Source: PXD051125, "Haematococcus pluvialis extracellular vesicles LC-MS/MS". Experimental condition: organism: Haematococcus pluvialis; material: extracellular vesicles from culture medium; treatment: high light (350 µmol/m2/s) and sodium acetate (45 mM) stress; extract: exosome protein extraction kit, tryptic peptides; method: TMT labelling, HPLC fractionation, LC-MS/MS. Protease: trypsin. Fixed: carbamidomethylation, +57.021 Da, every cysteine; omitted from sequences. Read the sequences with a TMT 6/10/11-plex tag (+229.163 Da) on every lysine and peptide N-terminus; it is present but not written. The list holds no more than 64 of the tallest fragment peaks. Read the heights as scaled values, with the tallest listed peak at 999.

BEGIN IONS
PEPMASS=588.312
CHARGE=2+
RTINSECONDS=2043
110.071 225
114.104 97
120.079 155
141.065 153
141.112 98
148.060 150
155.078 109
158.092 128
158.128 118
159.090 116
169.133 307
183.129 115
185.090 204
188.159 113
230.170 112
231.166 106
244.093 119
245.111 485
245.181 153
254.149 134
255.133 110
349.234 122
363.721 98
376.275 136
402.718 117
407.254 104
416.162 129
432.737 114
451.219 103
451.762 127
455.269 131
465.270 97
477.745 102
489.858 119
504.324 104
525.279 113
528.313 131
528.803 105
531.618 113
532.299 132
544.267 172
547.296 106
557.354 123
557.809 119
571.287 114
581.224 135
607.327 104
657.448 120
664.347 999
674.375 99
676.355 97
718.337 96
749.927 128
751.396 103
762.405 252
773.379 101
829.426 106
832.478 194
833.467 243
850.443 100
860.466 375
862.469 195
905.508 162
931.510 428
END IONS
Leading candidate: FTEGPVAPE
Reliability: 98%
Not ruled out: -
Mods: only the fixed ones; Share of listed intensity explained: 31%; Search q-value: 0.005; Protein: Apple domain-containing protein (HaLaN_07600, A0A699YZE4); Protein positions: 89-97; Neutral mass: 1174.609 Da; Residues the ladder does not order: F1-E3, P5-V6
Assignments: 664.347: b4, 245.111: y2, 931.510: b7, 860.466: b6, 832.478: a6, 120.079: immonium F, 148.060: y1, 254.149: int(GPV), 230.170: cleaved tag, 607.327: b3